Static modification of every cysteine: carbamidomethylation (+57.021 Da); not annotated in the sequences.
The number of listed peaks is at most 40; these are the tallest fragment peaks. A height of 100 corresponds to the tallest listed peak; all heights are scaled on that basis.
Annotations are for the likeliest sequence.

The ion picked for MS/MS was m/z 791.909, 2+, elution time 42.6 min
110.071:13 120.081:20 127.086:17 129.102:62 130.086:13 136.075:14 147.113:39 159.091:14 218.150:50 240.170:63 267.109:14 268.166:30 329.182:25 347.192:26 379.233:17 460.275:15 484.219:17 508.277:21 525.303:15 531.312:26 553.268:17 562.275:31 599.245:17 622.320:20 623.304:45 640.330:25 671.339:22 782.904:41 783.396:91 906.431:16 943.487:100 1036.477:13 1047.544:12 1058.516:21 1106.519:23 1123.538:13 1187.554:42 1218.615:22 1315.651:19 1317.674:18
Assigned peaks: a1 127.086 | y1-H2O 129.102 | y1-NH3 130.086 | y1 147.113 | W immonium 159.091 | y2 218.150 | a2 240.170 | b2 268.166 | y3-H2O 329.182 | y3 347.192 | b3-NH3 379.233 | y4 460.275 | internal-PWEA 484.219 | b4-NH3 508.277 | b4 525.303 | y5 531.312 | b9-H2O++ 553.268 | b9++ 562.275 | b5-H2O 622.320 | b5-NH3 623.304 | b5 640.330 | precursor-H2O++ 782.904 | precursor-NH3++ 783.396 | b7-NH3 906.431 | y8 943.487 | y9 1058.516 | b9-NH3 1106.519 | b9 1123.538 | y10 1187.554 | b10-H2O 1218.615 | y11 1315.651
Top hit: [Delta:H(2)C(2)]-QLKEDPWEAIEAK
Probability correct: 45%
Not ruled out: none in contention
Neutral mass: 1581.803 Da

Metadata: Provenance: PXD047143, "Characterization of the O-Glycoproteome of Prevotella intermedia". The material is from Prevotella intermedia ATCC 25611 = DSM 20706. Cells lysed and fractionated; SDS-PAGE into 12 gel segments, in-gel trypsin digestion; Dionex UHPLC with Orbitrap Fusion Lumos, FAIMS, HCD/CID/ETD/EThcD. Sample conditions: strain: ATCC 25611. Proteins were cut into peptides with trypsin. The instrument in this experiment was Orbitrap Fusion Lumos.